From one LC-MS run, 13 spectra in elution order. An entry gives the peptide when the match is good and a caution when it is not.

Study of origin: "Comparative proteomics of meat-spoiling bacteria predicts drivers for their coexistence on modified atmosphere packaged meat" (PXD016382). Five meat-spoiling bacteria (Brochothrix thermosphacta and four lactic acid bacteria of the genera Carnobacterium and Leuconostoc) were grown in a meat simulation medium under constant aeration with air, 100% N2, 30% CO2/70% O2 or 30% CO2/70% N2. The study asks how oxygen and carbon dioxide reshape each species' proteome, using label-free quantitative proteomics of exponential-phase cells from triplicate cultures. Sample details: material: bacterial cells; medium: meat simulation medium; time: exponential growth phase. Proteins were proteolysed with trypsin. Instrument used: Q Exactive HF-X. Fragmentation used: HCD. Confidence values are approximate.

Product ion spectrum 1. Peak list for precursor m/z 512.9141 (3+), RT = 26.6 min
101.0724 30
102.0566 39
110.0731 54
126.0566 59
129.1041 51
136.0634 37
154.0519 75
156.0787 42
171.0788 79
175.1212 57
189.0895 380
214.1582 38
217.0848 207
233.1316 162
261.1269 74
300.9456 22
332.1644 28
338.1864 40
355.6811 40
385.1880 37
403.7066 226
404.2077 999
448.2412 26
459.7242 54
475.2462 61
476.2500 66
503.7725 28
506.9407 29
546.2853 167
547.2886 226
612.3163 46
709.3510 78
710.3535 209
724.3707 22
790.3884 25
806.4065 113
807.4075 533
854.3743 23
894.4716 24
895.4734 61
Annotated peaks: 156.0787: y1 | 385.1880: y3 | 612.3163: y6 | 854.3743: b8 | 261.1269: b5-H2O 2+ | 101.0724: imm Q | 110.0731: imm H
Likeliest peptide: NSHVTEGEAGGITQH
Certainty: tentative

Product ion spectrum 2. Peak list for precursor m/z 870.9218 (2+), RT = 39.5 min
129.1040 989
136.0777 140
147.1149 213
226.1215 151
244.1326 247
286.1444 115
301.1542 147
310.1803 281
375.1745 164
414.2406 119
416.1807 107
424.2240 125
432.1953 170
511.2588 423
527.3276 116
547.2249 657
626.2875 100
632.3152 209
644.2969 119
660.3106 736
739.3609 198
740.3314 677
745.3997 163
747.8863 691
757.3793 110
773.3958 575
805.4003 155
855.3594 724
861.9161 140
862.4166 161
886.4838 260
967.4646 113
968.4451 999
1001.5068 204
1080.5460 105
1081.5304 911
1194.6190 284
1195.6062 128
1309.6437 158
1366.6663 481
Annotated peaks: 147.1149: y1 | 310.1803: y2 | 424.2240: y3 | 511.2588: y4 | 626.2875: y5 | 740.3314: y7 | 855.3594: y8 | 968.4451: y9 | 1081.5304: y10 | 1194.6190: y11 | 1309.6437: y12 | 1366.6663: y13 | 747.8863: y14 2+ | 805.4003: y15 2+ | 375.1745: b3 | 432.1953: b4 | 547.2249: b5 | 660.3106: b6 | 773.3958: b7 | 886.4838: b8 | 1001.5068: b9 | 129.1040: y1-H2O | 632.3152: a6 | 745.3997: a7 | 861.9161: precursor-H2O 2+ | 244.1326: internal DK | 286.1444: internal GDI | 301.1542: internal DKG | 414.2406: internal KGDI | 416.1807: internal DKGD | 136.0777: imm Y | 862.4166: precursor-H2O 2+ isotope
Likeliest peptide: MDKGDIIIDGGN(+0.98)SNYK
Certainty: firm
Matched intensity: 92%; Cleavages seen: 14 of 15; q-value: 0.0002; From protein: Decarboxylating 6-phosphogluconate dehydrogenase (gnd, A0AB35G114); Organism: Leuconostoc gelidum

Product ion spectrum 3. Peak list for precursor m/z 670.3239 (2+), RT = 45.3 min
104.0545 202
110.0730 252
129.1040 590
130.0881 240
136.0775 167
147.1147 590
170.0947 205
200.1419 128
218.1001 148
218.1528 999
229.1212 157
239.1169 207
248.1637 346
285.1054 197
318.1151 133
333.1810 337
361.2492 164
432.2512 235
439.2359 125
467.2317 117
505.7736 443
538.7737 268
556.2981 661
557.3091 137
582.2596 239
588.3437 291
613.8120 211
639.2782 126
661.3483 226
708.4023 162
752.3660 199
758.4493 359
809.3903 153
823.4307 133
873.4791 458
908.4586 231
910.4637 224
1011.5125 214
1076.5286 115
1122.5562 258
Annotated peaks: 147.1147: y1 | 248.1637: y2 | 361.2492: y3 | 708.4023: y6 | 823.4307: y7 | 910.4637: y8 | 1011.5125: y9 | 129.1040: y1-H2O | 130.0881: y1-NH3 | 538.7737: y10-H2O 2+ | 218.1001: a2 | 104.0545: imm M
Likeliest peptide: NMT(-18.01)TSDFAEITK
Certainty: good
Matched intensity: 31%; Cleavages seen: 7 of 11; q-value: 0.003; From protein: Large ribosomal subunit protein uL2 (rplB, A0AB35G078); Organism: Leuconostoc gelidum

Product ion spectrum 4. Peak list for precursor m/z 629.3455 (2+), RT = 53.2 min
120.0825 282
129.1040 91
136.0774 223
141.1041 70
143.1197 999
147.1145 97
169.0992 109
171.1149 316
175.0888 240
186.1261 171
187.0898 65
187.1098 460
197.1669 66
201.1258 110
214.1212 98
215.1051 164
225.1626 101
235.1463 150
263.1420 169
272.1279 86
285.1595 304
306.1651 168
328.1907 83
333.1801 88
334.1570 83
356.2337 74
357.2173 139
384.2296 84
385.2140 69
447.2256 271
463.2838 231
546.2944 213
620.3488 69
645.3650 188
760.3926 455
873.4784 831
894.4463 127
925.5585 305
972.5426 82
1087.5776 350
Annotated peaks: 147.1145: y1 | 333.1801: y3 | 447.2256: y4 | 546.2944: y5 | 645.3650: y6 | 760.3926: y7 | 873.4784: y8 | 972.5426: y9 | 1087.5776: y10 | 171.1149: b2 | 385.2140: b4 | 129.1040: y1-H2O | 143.1197: a2 | 357.2173: a4 | 186.1261: internal VN-CO | 187.1098: internal N(+0.98)V-CO | 214.1212: internal VN | 215.1051: internal N(+0.98)V | 285.1595: internal VNA | 328.1907: internal IN(+0.98)V | 384.2296: internal VVNA
Likeliest peptide: GIN(+0.98)VLDVVNADK
Certainty: good
Matched intensity: 67%; Cleavages seen: 9 of 11; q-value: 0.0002

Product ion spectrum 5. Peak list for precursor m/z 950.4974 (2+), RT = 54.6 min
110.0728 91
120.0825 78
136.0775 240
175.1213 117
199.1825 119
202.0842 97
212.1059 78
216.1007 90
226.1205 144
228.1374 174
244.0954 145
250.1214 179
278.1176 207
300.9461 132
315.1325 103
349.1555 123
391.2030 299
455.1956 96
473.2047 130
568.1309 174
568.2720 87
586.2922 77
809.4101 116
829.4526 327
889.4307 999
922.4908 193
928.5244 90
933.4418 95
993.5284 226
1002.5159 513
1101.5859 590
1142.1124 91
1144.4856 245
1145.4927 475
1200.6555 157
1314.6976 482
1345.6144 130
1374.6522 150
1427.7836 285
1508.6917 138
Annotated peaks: 175.1213: y1 | 889.4307: y7 | 1002.5159: y8 | 1101.5859: y9 | 1200.6555: y10 | 1314.6976: y11 | 1427.7836: y12 | 473.2047: b5 | 586.2922: b6 | 212.1059: b3-H2O | 455.1956: b5-H2O | 216.1007: internal N(+0.98)Q-CO | 228.1374: internal IN | 244.0954: internal N(+0.98)Q | 315.1325: internal AN(+0.98)Q | 136.0775: imm Y
Likeliest peptide: ASAN(+0.98)QINVVLPYYGYAR
Certainty: fair
Alternative assignments: ASANQ(+0.98)INVVLPYYGYAR, speculative

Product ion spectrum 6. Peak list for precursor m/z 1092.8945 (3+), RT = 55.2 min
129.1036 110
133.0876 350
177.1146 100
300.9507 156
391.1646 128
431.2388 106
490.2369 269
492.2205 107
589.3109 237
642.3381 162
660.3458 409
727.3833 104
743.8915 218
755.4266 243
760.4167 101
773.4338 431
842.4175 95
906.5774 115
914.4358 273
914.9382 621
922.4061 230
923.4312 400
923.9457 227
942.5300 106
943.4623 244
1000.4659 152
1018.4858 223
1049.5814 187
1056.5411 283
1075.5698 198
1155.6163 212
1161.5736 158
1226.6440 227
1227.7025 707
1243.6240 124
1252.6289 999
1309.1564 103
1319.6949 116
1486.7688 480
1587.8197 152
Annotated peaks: 727.3833: y6 | 842.4175: y7 | 943.4623: y8 | 1056.5411: y9 | 1155.6163: y10 | 1226.6440: y11 | 1486.7688: y13 | 743.8915: y13 2+ | 1587.8197: y14 | 1252.6289: y24 2+ | 1309.1564: y25 2+ | 490.2369: b4 | 589.3109: b5 | 660.3458: b6 | 773.4338: b7 | 129.1036: y1-H2O | 1243.6240: y24-H2O 2+ | 642.3381: b6-H2O | 755.4266: b7-H2O | 431.2388: internal M(+15.99)VAI
Likeliest peptide: LTQM(+15.99)VAIPTTSGTGSEVTP(+15.99)FAVITDDQTHVK
Certainty: tentative

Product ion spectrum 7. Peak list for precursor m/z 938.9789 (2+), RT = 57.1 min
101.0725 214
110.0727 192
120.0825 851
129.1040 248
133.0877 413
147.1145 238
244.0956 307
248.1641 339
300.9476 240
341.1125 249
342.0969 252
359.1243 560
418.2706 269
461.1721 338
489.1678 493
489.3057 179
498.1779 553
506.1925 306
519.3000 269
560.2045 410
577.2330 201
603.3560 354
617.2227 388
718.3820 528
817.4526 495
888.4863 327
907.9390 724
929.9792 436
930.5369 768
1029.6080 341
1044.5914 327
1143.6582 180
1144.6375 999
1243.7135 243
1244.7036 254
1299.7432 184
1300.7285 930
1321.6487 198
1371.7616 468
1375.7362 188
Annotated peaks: 147.1145: y1 | 248.1641: y2 | 418.2706: y4 | 489.3057: y5 | 603.3560: y6 | 718.3820: y7 | 817.4526: y8 | 930.5369: y9 | 1029.6080: y10 | 1144.6375: y11 | 1243.7135: y12 | 1300.7285: y13 | 1371.7616: y14 | 244.0956: b2 | 359.1243: b3 | 506.1925: b4 | 577.2330: b5 | 129.1040: y1-H2O | 341.1125: b3-H2O | 342.0969: b3-NH3 | 489.1678: b4-NH3 | 560.2045: b5-NH3 | 617.2227: b6-NH3 | 101.0725: a1 | 929.9792: precursor-H2O 2+ | 120.0825: imm F
Likeliest peptide: QDDFAGVDVLVN(+0.98)NAGITK
Certainty: good
Matched intensity: 72%; Cleavages seen: 15 of 17; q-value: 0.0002

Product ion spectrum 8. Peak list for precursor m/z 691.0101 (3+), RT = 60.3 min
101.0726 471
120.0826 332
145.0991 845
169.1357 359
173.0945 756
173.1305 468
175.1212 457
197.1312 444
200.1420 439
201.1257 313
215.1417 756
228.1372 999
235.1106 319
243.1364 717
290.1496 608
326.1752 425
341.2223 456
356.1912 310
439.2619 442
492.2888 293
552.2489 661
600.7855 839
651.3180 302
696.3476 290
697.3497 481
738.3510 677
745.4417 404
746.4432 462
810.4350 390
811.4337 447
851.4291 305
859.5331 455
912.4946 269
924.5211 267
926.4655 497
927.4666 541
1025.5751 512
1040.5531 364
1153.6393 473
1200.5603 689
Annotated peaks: 175.1212: y1 | 290.1496: y2 | 552.2489: y4 | 651.3180: y5 | 738.3510: y6 | 851.4291: y7 | 1200.5603: y10 | 600.7855: y10 2+ | 173.0945: b2 | 145.0991: a2 | 101.0726: imm Q | 120.0826: imm F
Likeliest peptide: TAEQAGSIIPVEISVFDDR + an aluminium ion in place of three protons (+23.958 Da) (site open)
Certainty: tentative

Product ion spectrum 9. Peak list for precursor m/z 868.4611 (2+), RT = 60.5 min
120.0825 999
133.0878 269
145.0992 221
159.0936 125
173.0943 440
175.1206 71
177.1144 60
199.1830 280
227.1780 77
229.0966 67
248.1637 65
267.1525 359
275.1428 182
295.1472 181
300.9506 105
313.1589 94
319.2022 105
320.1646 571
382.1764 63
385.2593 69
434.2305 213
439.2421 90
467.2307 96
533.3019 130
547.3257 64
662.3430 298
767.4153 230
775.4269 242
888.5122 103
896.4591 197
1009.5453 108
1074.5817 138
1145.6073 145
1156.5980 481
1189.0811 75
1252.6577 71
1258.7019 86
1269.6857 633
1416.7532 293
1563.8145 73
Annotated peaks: 248.1637: y2 | 319.2022: y3 | 434.2305: y4 | 533.3019: y5 | 662.3430: y6 | 775.4269: y7 | 888.5122: y8 | 1156.5980: y11 | 1269.6857: y12 | 1416.7532: y13 | 1563.8145: y14 | 173.0943: b2 | 320.1646: b3 | 467.2307: b4 | 1074.5817: b10 | 1252.6577: y12-NH3 | 145.0992: a2 | 439.2421: a4 | 199.1830: internal LI-CO | 227.1780: internal LI | 267.1525: internal FF-CO | 295.1472: internal FF | 382.1764: internal LNGN(-17.03) | 120.0825: imm F
Likeliest peptide: TAFFLNGN(-17.03)LIEVDATK
Certainty: speculative
Alternative assignments: TAFFLN(-17.03)GNLIEVDATK, speculative

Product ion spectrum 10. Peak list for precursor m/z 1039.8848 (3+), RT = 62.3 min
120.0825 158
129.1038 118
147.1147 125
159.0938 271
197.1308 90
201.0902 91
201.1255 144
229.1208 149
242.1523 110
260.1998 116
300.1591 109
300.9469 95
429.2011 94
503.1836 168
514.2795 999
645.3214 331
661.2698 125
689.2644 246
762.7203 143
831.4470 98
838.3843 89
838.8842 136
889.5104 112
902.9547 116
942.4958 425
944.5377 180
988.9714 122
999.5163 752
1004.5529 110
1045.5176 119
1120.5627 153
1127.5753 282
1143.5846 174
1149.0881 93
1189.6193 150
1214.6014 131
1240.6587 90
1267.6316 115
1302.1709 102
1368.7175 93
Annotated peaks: 514.2795: y5 | 645.3214: y6 | 942.4958: y9 | 999.5163: y10 | 1127.5753: y11 | 1240.6587: y12 | 1368.7175: y14 | 831.4470: b8 | 944.5377: b9 | 201.1255: internal SL | 242.1523: internal LQ | 300.1591: internal GEL | 120.0825: imm F
Likeliest peptide: LAQSGINFIGM(+15.99)GVSGGELGALQGPSLMPGGQR selected as M+2
Certainty: good
Matched intensity: 51%; Cleavages seen: 9 of 31; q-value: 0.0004

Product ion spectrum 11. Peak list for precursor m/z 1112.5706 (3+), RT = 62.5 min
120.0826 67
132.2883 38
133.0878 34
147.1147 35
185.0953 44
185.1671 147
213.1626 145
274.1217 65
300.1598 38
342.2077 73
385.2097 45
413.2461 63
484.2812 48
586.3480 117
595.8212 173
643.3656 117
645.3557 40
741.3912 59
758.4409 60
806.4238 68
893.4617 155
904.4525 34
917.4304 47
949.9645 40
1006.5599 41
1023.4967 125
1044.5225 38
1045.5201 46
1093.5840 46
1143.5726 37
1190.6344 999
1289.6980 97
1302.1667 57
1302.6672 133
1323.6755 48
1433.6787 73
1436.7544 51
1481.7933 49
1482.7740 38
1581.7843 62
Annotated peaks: 147.1147: y1 | 586.3480: y5 | 643.3656: y6 | 806.4238: y7 | 893.4617: y8 | 1006.5599: y9 | 1093.5840: y10 | 1190.6344: y11 | 595.8212: y11 2+ | 1289.6980: y12 | 645.3557: y12 2+ | 213.1626: b2 | 342.2077: b3 | 413.2461: b4 | 484.2812: b5 | 741.3912: b8 | 904.4525: b9 | 1481.7933: b14 | 949.9645: b18 2+ | 1023.4967: b19 2+ | 185.1671: a2 | 185.0953: internal PS | 300.1598: internal VEA | 385.2097: internal PSIS | 120.0826: imm F
Likeliest peptide: LVEAAGAEYLHIDVMDGNFVPSISYGPGWVK selected as M+1
Certainty: good
Matched intensity: 78%; Cleavages seen: 17 of 30; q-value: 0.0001; From protein: Ribulose-phosphate 3-epimerase (rpe, A0A9Q3SYJ6); Organism: Leuconostoc gasicomitatum

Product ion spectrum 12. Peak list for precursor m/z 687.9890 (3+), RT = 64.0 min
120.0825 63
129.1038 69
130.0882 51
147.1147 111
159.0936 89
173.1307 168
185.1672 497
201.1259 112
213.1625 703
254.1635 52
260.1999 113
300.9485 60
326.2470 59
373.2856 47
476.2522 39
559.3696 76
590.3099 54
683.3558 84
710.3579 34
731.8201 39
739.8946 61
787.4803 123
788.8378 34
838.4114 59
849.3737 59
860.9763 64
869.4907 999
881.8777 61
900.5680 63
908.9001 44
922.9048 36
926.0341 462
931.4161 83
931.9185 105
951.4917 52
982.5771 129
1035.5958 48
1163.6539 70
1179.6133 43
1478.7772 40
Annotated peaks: 147.1147: y1 | 731.8201: y13 2+ | 788.8378: y14 2+ | 881.8777: y15 2+ | 931.4161: y16 2+ | 201.1259: b2 | 129.1038: y1-H2O | 130.0882: y1-NH3 | 922.9048: y16-NH3 2+ | 173.1307: a2 | 120.0825: imm F | 159.0936: imm W | 931.9185: y16 2+ isotope
Likeliest peptide: TVVWNGPMGVFEMPNFAK with a calcium ion in place of two protons (+37.947 Da) (unlocalised)
Certainty: tentative

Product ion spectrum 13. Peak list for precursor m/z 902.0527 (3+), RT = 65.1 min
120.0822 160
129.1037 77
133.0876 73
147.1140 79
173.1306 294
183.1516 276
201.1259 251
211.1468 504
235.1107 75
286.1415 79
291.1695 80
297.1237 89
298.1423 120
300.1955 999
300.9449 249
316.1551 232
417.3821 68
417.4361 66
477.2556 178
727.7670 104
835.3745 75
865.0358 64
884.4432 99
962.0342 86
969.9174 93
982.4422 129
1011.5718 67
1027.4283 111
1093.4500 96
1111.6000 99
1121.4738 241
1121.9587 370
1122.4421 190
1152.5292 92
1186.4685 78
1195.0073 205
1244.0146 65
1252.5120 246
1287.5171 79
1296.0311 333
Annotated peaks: 147.1140: y1 | 291.1695: y3 | 477.2556: y4 | 835.3745: y7 | 982.4422: y8 | 1152.5292: y10 | 969.9174: y16 2+ | 1027.4283: y17 2+ | 1121.4738: y19 2+ | 1195.0073: y20 2+ | 1252.5120: y21 2+ | 1296.0311: y22 2+ | 201.1259: b2 | 316.1551: b3 | 129.1037: y1-H2O | 1186.4685: y20-NH3 2+ | 1244.0146: y21-NH3 2+ | 1287.5171: y22-NH3 2+ | 298.1423: b3-H2O | 173.1306: a2 | 286.1415: internal EVG | 120.0822: imm F
Likeliest peptide: ISDFGMDVYEEEVGLFNEDWSGK, carrying a calcium ion in place of two protons (+37.947 Da) at an undetermined site
Certainty: good